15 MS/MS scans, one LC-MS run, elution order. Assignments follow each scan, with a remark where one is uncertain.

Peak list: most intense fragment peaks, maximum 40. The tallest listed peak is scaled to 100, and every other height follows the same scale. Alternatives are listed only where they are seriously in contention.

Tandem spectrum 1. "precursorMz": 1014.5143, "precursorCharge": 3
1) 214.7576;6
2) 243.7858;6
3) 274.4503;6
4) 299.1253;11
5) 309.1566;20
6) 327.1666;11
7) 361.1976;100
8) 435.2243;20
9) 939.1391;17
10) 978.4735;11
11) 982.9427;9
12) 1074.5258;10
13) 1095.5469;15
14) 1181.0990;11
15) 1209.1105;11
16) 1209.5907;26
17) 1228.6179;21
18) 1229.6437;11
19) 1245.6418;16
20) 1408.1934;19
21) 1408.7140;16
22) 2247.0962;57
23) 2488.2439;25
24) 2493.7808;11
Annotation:
ion	m/z
internal PTQ-H2O	309.1566
internal PTQ	327.1666
y2	361.1976
y7	978.4735
y8-NH3	1074.5258
y20++	1095.5469
y23++	1209.1105
y9	1228.6179
y21	2247.0962
y24	2488.2439
Call: NIPTQAGLGGGSADAGGLLYHLNQIFDWR - highly likely, 90%
Formula: C136H205N39O41
Precursor error: +1.8 ppm
Backbone bonds with an ion: 7 of 28
Order not fixed by the main ion series: N1-Q5, G7-L8, G10-Y20, H21-L22, N23-D27, W28-R29

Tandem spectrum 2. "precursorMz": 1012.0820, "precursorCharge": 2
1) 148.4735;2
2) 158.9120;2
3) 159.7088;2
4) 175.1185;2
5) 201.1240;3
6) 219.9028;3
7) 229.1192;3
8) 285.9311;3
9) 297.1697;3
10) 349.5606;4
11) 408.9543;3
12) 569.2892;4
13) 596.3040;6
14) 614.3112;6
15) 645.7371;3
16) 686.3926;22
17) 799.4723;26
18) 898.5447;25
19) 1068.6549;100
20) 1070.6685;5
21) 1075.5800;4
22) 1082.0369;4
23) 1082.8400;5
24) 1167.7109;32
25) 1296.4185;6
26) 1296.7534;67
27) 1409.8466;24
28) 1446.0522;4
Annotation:
ion	m/z
y1	175.1185
b2	201.1240
internal VE	229.1192
b6-H2O	596.3040
b6	614.3112
y7	686.3926
y8	799.4723
y9	898.5447
y11	1068.6549
y12	1167.7109
y13	1296.7534
y14	1409.8466
Call: SLVENAIEVGIVIGGGNIIR - highly likely, 90%
Formula: C89H155N25O28
Precursor error: +1.0 ppm
Backbone bonds with an ion: 9 of 19
Order not fixed by the main ion series: S1-L2, V3-A6, G10-I11, G14-I19

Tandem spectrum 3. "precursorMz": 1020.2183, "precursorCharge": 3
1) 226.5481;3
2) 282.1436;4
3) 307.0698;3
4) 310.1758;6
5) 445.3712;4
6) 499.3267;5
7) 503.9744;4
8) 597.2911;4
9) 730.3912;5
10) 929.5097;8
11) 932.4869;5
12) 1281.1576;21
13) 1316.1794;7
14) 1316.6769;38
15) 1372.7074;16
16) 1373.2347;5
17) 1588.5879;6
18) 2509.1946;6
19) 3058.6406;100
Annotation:
ion	m/z
y2	310.1758
b5	499.3267
y6	730.3912
b23-H2O++	1281.1576
y23++	1316.1794
y12	1372.7074
precursor	3058.6406
Call: KSVLASLLTFLNRNEC[+57.0215]NIVGVSYLGYK - about even, 60%; or other - about even, 40%

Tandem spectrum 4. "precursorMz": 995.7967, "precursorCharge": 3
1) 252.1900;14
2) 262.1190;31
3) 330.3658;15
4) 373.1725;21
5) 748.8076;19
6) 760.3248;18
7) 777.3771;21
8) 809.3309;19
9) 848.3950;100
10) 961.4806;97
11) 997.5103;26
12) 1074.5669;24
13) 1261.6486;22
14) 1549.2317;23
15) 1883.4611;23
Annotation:
ion	m/z
b2	262.1190
y6-NH3	760.3248
y7	848.3950
y8	961.4806
y9	1074.5669
Call: NFNYESSFLNESQGFFILAQDC[+57.0215]LNK - about even, 60%; or other - about even, 40%

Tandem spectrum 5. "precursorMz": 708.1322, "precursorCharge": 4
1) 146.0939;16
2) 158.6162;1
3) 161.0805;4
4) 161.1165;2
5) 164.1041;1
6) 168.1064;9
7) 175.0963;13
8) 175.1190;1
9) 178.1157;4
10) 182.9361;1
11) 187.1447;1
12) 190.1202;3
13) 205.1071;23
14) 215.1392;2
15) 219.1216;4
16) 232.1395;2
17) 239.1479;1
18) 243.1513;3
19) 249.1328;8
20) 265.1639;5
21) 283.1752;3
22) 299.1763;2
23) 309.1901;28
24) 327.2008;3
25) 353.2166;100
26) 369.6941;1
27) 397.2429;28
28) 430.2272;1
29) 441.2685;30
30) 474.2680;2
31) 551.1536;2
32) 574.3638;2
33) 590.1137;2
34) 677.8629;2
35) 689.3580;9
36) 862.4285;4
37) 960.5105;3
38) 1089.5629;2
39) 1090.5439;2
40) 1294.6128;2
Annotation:
ion	m/z
y1	175.1190
y2	232.1395
y4	474.2680
y6	689.3580
b8	862.4285
y9	960.5105
y10	1089.5629
Call: DAVSKVDFILPSLNQLEGTITNIEGR - highly likely, 90%
Formula: C124H205N33O42
Precursor error: +2.7 ppm
Backbone bonds with an ion: 7 of 25
Order not fixed by the main ion series: D1-F8, I9-L16, G18-I20, T21-N22, I23-E24

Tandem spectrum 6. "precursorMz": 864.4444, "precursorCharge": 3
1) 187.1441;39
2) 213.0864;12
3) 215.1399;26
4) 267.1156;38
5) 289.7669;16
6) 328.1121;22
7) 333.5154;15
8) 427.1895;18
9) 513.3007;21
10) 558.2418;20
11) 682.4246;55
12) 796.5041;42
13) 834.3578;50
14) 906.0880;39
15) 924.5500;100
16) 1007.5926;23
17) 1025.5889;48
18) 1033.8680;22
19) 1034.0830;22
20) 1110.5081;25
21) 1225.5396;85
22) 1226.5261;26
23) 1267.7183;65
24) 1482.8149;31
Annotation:
ion	m/z
internal TL-CO	187.1441
internal TL	215.1399
b9++	513.3007
y4	558.2418
b6	682.4246
y6	834.3578
b8	924.5500
b9-H2O	1007.5926
b9	1025.5889
y8	1110.5081
y9	1225.5396
b11	1267.7183
Call: RLGLEILETLEVDYLEFC[+57.0215]NHK - highly likely, 90%
Formula: C116H183N29O36S
Precursor error: +0.5 ppm
Backbone bonds with an ion: 8 of 20
Order not fixed by the main ion series: R1-I6, L7-E8, L10-E11, Y14-L15, E16-F17, C18-K21

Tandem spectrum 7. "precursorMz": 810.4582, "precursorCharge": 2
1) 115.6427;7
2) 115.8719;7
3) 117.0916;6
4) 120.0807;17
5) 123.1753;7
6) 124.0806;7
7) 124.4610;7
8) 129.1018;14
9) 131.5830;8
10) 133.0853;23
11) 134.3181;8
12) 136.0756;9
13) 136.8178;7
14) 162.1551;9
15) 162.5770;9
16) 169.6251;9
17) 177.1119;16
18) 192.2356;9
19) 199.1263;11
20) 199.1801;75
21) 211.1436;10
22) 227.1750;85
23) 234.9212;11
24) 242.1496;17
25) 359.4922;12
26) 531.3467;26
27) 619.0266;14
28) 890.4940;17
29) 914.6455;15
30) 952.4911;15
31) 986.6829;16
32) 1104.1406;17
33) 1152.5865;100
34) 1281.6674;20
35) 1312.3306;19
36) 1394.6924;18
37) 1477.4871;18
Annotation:
ion	m/z
immonium F	120.0807
y1-H2O	129.1018
a2	199.1801
b2	227.1750
internal LQ	242.1496
y5	531.3467
y8	890.4940
y10	1152.5865
Call: LLLQDFEMVALSLK - highly likely, 90%
Formula: C75H126N16O21S
Precursor error: +0.9 ppm
Backbone bonds with an ion: 4 of 13
Order not fixed by the main ion series: L3-Q4, D5-F6, E7-V9, A10-K14

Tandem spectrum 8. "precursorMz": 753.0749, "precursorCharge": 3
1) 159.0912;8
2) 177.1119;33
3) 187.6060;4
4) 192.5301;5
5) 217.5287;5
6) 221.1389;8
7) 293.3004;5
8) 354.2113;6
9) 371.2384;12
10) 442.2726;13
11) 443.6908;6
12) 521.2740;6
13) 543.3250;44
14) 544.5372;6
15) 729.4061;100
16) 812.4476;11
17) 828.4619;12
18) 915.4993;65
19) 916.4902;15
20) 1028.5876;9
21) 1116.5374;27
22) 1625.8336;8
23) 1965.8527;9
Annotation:
ion	m/z
immonium W	159.0912
y3-NH3	354.2113
y3	371.2384
y4	442.2726
y5	543.3250
y6	729.4061
y7	828.4619
y8	915.4993
y16++	916.4902
y9	1028.5876
b10	1116.5374
Call: LPSKEELMGMLLSVWTAPVR - highly likely, 90%
Formula: C102H169N25O28S2
Precursor error: +0.8 ppm
Backbone bonds with an ion: 9 of 19
Order not fixed by the main ion series: L1-K4, E5-M10, P18-R20

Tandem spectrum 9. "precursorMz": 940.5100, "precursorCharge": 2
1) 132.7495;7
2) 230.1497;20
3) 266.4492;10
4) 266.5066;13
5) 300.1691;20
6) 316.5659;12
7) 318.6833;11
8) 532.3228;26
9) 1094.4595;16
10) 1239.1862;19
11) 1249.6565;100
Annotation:
ion	m/z
b2	300.1691
y4	532.3228
y11	1249.6565
Call: WLFLAPLAGYTDLPFR - about even, 60%; or other - about even, 40%

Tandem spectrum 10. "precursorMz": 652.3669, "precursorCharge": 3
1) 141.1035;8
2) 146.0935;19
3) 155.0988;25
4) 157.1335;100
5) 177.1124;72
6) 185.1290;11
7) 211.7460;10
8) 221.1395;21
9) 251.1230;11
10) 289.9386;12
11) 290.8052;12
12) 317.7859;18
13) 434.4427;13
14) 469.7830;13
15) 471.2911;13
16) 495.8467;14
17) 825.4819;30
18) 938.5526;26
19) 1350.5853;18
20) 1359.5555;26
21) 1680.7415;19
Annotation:
ion	m/z
a2	157.1335
b2	185.1290
y8++	469.7830
y7	825.4819
y8	938.5526
Call: ALENFSELLIEVVLTHK - about even, 60%; or other - about even, 40%

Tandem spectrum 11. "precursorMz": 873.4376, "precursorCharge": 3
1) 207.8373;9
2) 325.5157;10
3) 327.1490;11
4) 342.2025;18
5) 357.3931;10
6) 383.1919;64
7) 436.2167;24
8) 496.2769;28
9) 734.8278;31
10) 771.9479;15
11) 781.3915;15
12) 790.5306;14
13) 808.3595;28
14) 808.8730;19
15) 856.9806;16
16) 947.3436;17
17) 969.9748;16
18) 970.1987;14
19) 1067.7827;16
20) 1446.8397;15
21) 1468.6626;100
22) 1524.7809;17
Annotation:
ion	m/z
internal LDL	342.2025
internal PGLD	383.1919
b5	436.2167
internal PGLDL	496.2769
y12++	734.8278
y13++	808.3595
y12	1468.6626
Call: [-17.0265]-QGLPGLDLIIFPEYSTHGIMYDR - about even, 60%; or other - about even, 40%

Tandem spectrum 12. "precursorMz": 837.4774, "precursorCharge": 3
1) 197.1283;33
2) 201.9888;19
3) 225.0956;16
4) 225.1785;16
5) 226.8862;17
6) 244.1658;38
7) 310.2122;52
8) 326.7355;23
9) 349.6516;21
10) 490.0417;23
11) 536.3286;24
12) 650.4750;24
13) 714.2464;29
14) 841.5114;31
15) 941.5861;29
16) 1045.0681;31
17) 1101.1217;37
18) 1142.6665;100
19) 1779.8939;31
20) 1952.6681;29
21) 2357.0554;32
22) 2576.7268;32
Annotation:
ion	m/z
y2	244.1658
b3	310.2122
y7	841.5114
y20++	1101.1217
y10	1142.6665
Call: LPVLSTLDSISLEAMVDILQKPK - about even, 60%; or other - about even, 40%

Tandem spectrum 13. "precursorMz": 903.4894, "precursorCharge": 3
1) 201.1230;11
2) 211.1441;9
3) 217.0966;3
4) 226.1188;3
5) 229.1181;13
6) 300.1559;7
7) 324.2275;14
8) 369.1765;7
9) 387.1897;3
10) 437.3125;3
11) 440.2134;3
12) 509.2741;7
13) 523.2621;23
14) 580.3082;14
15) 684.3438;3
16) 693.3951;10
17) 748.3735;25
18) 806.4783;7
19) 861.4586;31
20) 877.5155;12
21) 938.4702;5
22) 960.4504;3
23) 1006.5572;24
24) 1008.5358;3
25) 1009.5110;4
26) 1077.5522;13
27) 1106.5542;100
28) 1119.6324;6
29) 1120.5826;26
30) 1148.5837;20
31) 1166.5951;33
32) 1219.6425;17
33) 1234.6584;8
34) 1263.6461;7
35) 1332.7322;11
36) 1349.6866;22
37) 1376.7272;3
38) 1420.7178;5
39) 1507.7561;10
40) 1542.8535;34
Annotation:
ion	m/z
internal IP	211.1441
internal PAG	226.1188
internal PIL	324.2275
internal PILL	437.3125
b5	523.2621
b8	748.3735
b9	861.4586
y7	938.4702
b10	1008.5358
y8	1009.5110
b11-H2O	1077.5522
y9	1106.5542
b12-H2O	1148.5837
b12	1166.5951
y10	1219.6425
b13	1263.6461
y11	1332.7322
b14	1376.7272
y13	1542.8535
Call: HSANIPAGIFSAPILLPALC[+57.0215]ELFEK - highly likely, 90%
Formula: C126H198N30O34S
Precursor error: +2.1 ppm
Backbone bonds with an ion: 11 of 24
Order not fixed by the main ion series: H1-I5, P6-G8, S11-A12, L19-K25

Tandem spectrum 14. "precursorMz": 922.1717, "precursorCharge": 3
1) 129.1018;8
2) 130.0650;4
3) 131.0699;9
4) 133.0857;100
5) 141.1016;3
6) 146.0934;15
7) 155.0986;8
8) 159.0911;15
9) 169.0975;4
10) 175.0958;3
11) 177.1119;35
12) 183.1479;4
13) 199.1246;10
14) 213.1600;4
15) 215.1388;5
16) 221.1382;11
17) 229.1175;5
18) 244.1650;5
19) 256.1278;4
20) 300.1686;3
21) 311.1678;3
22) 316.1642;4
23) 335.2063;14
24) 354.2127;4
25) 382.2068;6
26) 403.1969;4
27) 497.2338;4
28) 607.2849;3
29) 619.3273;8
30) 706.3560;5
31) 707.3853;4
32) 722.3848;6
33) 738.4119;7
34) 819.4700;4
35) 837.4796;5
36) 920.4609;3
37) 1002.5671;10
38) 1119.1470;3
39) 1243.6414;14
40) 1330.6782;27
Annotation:
ion	m/z
y1-H2O	129.1018
a4	354.2127
b4	382.2068
b8	819.4700
y9	1002.5671
Call: ANPVPINIPIGAEDTFIGVIDLVQMK - about even, 60%; or other - about even, 40%

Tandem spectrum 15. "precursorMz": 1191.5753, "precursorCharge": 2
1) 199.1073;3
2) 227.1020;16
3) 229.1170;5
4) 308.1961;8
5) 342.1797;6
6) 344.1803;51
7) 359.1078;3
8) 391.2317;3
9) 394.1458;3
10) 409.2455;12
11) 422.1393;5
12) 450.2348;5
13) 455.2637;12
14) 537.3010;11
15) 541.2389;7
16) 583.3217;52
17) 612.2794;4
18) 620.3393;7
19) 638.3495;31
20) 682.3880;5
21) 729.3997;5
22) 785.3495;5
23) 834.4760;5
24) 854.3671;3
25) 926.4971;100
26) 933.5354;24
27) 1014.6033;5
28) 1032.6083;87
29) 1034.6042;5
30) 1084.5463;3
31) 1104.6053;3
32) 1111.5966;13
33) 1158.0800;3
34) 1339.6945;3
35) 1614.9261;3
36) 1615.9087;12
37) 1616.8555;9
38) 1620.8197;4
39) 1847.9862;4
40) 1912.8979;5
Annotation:
ion	m/z
b5	541.2389
b6	612.2794
y6	785.3495
y9	1084.5463
y12	1339.6945
Call: [-17.0265]-QVVC[+57.0215]AASDGATAALSVISYLEHH - about even, 60%; or other - about even, 40%

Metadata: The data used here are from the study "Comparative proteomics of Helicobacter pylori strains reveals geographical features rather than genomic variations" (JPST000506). The sample: organism: Helicobacter pylori. Peptides were produced with trypsin as the protease.